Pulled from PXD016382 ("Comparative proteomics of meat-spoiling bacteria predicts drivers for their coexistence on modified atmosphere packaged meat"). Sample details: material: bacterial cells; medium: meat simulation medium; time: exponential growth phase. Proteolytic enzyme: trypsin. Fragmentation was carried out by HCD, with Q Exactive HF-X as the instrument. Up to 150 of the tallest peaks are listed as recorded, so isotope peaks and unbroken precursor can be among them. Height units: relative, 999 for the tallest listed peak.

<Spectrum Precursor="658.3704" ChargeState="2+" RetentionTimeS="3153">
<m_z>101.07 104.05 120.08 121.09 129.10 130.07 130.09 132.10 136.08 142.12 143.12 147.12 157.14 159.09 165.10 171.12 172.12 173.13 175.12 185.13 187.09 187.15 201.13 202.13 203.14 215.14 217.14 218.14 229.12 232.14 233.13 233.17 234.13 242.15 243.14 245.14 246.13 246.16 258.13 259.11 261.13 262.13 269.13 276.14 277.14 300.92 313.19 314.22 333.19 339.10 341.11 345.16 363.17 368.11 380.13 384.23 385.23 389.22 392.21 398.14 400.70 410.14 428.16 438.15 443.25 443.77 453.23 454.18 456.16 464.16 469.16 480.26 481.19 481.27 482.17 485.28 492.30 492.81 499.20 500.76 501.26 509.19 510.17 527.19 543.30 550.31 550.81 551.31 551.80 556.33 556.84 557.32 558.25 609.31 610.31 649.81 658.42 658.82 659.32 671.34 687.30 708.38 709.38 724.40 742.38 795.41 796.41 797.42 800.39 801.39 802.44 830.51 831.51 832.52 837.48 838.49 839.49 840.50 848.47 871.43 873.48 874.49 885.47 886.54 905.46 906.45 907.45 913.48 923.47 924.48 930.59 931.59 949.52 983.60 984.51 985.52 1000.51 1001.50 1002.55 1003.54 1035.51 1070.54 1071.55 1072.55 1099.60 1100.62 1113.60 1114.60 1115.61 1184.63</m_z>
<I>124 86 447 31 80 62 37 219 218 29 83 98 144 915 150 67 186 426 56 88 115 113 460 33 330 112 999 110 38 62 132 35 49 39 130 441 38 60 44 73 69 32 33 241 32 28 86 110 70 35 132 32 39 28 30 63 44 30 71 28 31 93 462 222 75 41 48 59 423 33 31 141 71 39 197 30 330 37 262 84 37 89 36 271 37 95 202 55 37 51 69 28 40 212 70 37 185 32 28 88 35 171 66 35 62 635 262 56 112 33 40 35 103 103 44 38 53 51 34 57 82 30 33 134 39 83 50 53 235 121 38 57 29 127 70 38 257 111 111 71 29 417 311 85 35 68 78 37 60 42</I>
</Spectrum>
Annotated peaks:
132.10: y1
203.14: y2
802.44: y7
873.48: y8
1115.61: y10
201.13: b2
314.22: b3
443.25: b4
885.47: b8
1000.51: b9
500.76: b9 2+
1113.60: b10
1184.63: b11
185.13: y2-H2O
984.51: y9-H2O
173.13: a2
101.07: Imm-Q
202.13: b2 isotope
501.26: b9 2+ isotope
874.49: y8 isotope
985.52: y9-H2O isotope
1114.60: b10 isotope
Candidate peptides:
  SLLEADKQDLAL (70%)
Measured neutral mass: 1314.726 Da